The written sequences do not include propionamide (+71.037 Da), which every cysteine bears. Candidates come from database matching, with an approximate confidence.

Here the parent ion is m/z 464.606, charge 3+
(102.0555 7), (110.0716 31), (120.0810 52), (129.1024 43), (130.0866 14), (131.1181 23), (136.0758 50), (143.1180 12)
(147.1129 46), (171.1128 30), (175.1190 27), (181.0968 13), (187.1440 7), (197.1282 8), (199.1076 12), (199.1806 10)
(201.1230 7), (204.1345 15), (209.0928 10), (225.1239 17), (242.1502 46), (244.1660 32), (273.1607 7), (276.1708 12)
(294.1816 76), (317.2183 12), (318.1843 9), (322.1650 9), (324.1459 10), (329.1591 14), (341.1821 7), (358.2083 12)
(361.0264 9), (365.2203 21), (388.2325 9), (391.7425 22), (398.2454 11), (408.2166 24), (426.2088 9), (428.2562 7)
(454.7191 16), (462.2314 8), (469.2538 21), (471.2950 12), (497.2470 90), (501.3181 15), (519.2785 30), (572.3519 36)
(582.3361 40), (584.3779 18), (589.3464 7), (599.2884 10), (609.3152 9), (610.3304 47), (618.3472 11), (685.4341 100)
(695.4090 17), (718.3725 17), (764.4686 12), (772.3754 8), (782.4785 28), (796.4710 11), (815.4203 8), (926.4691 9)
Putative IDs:
1. GRDPALPTLLNPK (prob. 99%)
PTMs: none
Share of listed intensity explained: 34%
Backbone bonds with an ion: 9 of 12
Species: Homo sapiens
Measured neutral mass: 1390.796 Da
Stretches of unproven order: G1-D3, P7-T8
Peak annotations:
147.1129,y1
244.1660,y2
358.2083,y3
471.2950,y4
584.3779,y5
782.4785,y7
391.7425,y7²⁺
329.1591,b3
426.2088,b4
497.2470,b5
610.3304,b6
129.1024,y1-H2O
130.0866,y1-NH3
341.1821,y3-NH3
764.4686,y7-H2O
469.2538,a5
582.3361,a6

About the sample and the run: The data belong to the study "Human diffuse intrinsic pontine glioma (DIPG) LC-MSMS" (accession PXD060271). Source organism: Homo sapiens. The sample was digested using trypsin. The measurements used Q Exactive HF as the mass spectrometer and HCD for fragmentation.